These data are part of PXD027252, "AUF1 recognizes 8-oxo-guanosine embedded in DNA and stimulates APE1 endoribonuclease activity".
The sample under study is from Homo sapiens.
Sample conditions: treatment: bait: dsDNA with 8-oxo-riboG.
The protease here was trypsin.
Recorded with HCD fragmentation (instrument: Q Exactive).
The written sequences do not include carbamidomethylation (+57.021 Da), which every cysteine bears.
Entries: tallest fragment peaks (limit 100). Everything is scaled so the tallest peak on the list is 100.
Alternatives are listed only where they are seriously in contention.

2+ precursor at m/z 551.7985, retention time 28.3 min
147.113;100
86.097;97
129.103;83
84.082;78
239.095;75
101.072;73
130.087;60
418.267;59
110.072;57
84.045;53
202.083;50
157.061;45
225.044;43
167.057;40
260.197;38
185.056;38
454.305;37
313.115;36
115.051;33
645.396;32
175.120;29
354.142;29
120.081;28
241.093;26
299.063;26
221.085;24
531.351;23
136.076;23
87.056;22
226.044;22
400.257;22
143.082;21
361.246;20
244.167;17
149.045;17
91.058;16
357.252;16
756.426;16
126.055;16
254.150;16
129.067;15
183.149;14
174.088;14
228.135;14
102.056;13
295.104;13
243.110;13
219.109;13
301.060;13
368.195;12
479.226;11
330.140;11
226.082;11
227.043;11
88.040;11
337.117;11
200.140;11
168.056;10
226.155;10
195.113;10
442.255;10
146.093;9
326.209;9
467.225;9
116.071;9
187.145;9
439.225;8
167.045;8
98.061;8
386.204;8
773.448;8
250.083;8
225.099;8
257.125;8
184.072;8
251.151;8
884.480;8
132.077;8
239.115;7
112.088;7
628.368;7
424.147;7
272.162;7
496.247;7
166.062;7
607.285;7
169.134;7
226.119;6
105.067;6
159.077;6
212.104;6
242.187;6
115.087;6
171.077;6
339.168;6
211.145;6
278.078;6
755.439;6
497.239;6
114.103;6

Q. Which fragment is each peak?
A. 147.113: y(1) +K; 260.197: y(2) +I; 361.246: y(3) +T; 418.267: y(4) +G; 531.351: y(5) +L; 645.396: y(6) +N; 773.448: y(7) +Q; 202.083: b(2) +SN; 330.140: b(3) +Q; 129.103: y(1)-H2O; 130.087: y(1)-NH3; 242.187: y(2)-H2O; 400.257: y(4)-H2O; 628.368: y(6)-NH3; 755.439: y(7)-H2O; 756.426: y(7)-NH3; 884.480: y(8)-NH3; 442.255: y(8)-H2O^2; 184.072: b(2)-H2O; 185.056: b(2)-NH3; 313.115: b(3)-NH3; 174.088: a(2); 254.150: internal-LGT-H2O; 272.162: internal-LGT; 386.204: internal-NLGT; 84.045: imm. Q-NH3; 84.082: imm. K-NH3; 86.097: imm. L/I; 87.056: imm. N; 101.072: imm. Q

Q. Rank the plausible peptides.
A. SNQQNLGTIK - 0.99

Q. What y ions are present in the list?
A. y1, y2, y3, y4, y5, y6 and y7.

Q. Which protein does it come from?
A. Ribonucleoside-diphosphate reductase large subunit (RRM1, P23921), residues 415 to 424.

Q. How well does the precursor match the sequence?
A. That is an error of +4.2 ppm, since the calculated m/z is 551.7962.